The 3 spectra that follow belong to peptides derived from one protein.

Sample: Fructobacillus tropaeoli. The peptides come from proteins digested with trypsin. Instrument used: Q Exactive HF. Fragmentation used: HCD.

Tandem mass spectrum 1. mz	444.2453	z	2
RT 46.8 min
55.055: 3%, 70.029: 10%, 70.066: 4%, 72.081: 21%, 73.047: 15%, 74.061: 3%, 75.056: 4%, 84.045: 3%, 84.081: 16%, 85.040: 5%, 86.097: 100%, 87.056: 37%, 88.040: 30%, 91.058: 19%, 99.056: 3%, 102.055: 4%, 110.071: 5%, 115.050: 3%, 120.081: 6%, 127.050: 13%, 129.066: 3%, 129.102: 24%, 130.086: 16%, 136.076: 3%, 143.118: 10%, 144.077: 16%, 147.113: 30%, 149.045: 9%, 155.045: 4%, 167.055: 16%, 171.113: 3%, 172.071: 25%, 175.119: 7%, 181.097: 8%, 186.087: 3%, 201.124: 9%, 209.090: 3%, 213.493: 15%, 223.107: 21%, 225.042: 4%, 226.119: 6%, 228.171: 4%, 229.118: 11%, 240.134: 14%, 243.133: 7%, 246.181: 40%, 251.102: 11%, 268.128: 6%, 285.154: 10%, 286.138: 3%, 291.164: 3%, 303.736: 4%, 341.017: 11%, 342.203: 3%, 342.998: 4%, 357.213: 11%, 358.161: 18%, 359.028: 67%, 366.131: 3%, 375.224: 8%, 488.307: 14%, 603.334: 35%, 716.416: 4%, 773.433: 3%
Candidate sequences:
  NGLDLEVK 0.99
Peak annotations: imm. V = 72.08 | imm. E-H2O = 84.05 | imm. K-NH3 = 84.08 | imm. L/I = 86.10 | a1 = 87.06 | imm. D = 88.04 | imm. E = 102.06 | y1-H2O = 129.10 | y1-NH3 = 130.09 | internal GL-CO = 143.12 | a2 = 144.08 | y1 = 147.11 | b2-NH3 = 155.05 | internal GL = 171.11 | b2 = 172.07 | internal LD-CO = 201.12 | y2-H2O = 228.17 | internal LD = 229.12 | internal LE = 243.13 | y2 = 246.18 | b3-NH3 = 268.13 | b3 = 285.15 | internal GLD = 286.14 | internal LDL = 342.20 | y3-H2O = 357.21 | internal DLE = 358.16 | y3 = 375.22 | y4 = 488.31 | y5 = 603.33 | y6 = 716.42 | y7 = 773.43

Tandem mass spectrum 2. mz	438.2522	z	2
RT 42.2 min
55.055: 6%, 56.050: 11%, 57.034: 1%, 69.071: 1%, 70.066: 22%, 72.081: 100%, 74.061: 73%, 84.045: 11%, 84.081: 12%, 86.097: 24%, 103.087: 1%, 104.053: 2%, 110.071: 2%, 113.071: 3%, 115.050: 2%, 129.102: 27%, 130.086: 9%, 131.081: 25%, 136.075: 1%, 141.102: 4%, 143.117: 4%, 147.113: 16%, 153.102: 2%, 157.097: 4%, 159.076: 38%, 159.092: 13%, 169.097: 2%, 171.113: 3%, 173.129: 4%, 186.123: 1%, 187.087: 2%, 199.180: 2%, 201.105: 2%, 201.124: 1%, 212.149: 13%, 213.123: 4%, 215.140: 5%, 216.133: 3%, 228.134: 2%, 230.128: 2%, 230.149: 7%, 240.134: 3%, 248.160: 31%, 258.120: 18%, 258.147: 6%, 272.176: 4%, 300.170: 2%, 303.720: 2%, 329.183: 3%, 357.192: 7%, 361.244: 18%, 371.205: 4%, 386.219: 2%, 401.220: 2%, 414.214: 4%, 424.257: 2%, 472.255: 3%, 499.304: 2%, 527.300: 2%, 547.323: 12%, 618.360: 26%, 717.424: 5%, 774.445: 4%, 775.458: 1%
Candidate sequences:
  TGVAWITK 0.99
Peak annotations: imm. V = 72.08 | a1 = 74.06 | imm. K-NH3 = 84.08 | imm. L/I = 86.10 | y1-H2O = 129.10 | y1-NH3 = 130.09 | a2 = 131.08 | internal VA-CO = 143.12 | y1 = 147.11 | internal GV = 157.10 | b2 = 159.08 | imm. W = 159.09 | internal VA = 171.11 | internal IT = 215.14 | internal GVA = 228.13 | a3 = 230.15 | b3-H2O = 240.13 | y2 = 248.16 | b3 = 258.15 | internal WI-CO = 272.18 | internal WI = 300.17 | b4 = 329.18 | internal VAW = 357.19 | y3 = 361.24 | internal AWI = 371.21 | internal WIT = 401.22 | internal GVAW = 414.21 | internal AWIT = 472.26 | y4 = 547.32 | y5 = 618.36 | y6 = 717.42 | y7 = 774.45

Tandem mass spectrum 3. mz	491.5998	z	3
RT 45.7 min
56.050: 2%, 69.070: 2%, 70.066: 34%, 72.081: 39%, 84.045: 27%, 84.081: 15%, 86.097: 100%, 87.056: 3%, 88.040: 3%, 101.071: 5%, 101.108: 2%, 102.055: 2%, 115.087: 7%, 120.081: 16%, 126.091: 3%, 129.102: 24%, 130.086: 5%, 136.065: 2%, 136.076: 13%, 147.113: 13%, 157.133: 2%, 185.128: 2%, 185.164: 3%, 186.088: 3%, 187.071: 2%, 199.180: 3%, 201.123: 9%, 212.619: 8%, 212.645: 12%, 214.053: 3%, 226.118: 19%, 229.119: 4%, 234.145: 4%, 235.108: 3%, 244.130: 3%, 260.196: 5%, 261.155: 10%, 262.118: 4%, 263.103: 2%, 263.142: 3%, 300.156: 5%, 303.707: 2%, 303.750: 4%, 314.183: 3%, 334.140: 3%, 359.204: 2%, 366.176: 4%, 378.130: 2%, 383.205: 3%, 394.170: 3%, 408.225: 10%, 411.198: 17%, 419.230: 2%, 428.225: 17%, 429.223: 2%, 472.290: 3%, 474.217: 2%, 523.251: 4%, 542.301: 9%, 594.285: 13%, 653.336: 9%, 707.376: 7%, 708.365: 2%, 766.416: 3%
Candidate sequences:
  KGQNPQLIADFNK 0.99
Peak annotations: imm. P = 70.07 | imm. Q-NH3 = 84.05 | imm. K-NH3 = 84.08 | imm. L/I = 86.10 | imm. N = 87.06 | imm. D = 88.04 | imm. Q = 101.07 | a1 = 101.11 | imm. F = 120.08 | y1-H2O = 129.10 | y1-NH3 = 130.09 | y1 = 147.11 | internal IA-CO = 157.13 | internal IA = 185.13 | internal GQ = 186.09 | internal AD = 187.07 | internal PQ = 226.12 | internal DF-CO = 235.11 | y2-NH3 = 244.13 | y2 = 261.16 | internal FN = 262.12 | internal DF = 263.10 | b5++ = 263.14 | internal IAD = 300.16 | b3 = 314.18 | internal ADF = 334.14 | y3 = 408.23 | b4-NH3 = 411.20 | b4 = 428.23 | y4 = 523.25 | y5 = 594.29 | b6 = 653.34 | y6 = 707.38 | b7 = 766.42

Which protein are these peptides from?
Glutamine-binding protein/glutamine transport system permease (glnPH2, A0A3F3H406).

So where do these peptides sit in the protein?
TGVAWITK (117-124), NGLDLEVK (197-204), KGQNPQLIADFNK (221-233).

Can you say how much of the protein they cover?
Of the 481 residues in the protein, the peptides cover 29, or 6%.